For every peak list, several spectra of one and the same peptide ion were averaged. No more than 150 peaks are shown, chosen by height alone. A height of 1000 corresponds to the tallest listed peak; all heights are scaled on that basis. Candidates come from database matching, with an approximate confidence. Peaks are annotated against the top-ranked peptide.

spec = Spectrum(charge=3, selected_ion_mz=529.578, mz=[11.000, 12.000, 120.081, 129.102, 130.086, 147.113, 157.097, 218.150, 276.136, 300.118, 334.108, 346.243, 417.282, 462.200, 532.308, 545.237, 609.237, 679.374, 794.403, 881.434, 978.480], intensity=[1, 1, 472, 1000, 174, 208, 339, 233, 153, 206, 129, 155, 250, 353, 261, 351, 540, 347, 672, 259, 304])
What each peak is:
129.102,y1-H2O
794.403,y7
609.237,b5
120.081,imm. F
462.200,b4
545.237,b5-CH4SO
679.374,y6
978.480,y9
532.308,y5
881.434,y8
417.282,y4
218.150,y2
147.113,y1
300.118,internal-PSD
130.086,y1-NH3
346.243,y3
276.136,b2
334.108,internal-GEM[+15.9949]
Peptide: M[+15.9949]KGEM[+15.9949]PSDFDAKAK, probability 99%
Calculated mass: 1585.7116 Da | Backbone bonds with an ion: 11 of 13 | Protein: Transketolase 1 (tktA, P27302) | Position in protein: 329-342 | Organism: Escherichia coli

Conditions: Source species: Escherichia coli. Fragmentation was carried out by HCD.